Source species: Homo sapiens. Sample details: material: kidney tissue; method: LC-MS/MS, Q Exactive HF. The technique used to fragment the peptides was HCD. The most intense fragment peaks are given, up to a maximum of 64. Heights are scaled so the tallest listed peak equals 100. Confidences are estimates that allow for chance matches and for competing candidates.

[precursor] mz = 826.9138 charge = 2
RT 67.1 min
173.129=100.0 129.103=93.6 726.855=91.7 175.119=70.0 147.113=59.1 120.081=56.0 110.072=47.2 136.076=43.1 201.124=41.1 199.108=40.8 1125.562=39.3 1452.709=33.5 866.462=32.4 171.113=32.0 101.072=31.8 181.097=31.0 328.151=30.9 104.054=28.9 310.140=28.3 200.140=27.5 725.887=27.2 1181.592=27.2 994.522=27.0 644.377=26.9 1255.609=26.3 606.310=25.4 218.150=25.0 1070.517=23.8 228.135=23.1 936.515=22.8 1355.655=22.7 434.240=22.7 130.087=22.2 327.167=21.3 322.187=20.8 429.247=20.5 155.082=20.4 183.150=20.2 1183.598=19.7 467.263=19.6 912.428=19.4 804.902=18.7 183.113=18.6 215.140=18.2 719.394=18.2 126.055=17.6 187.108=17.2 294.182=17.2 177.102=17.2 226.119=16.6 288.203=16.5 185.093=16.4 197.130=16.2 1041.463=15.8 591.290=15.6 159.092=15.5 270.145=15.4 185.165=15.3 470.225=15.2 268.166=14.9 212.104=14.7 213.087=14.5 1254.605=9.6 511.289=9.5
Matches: {"TVPTEMQFLASTEAK": "very high"}
Calculated monoisotopic mass: 1651.8127 Da
Mass error: +0.2 ppm
Residues the ladder does not order: T1-V2, A10-E13
Fragment ions:
m/z 101.072: immonium Q
m/z 104.054: immonium M
m/z 120.081: immonium F
m/z 129.103: y1-H2O
m/z 130.087: y1-NH3
m/z 147.113: y1
m/z 173.129: a2
m/z 183.113: b2-H2O
m/z 200.140: y2-H2O
m/z 201.124: b2
m/z 218.150: y2
m/z 310.140: int PTE-H2O
m/z 328.151: int PTE
m/z 606.310: y6
m/z 719.394: y7
m/z 726.855: y13 2+
m/z 866.462: y8
m/z 994.522: y9
m/z 1125.562: y10
m/z 1254.605: y11
m/z 1355.655: y12
m/z 1452.709: y13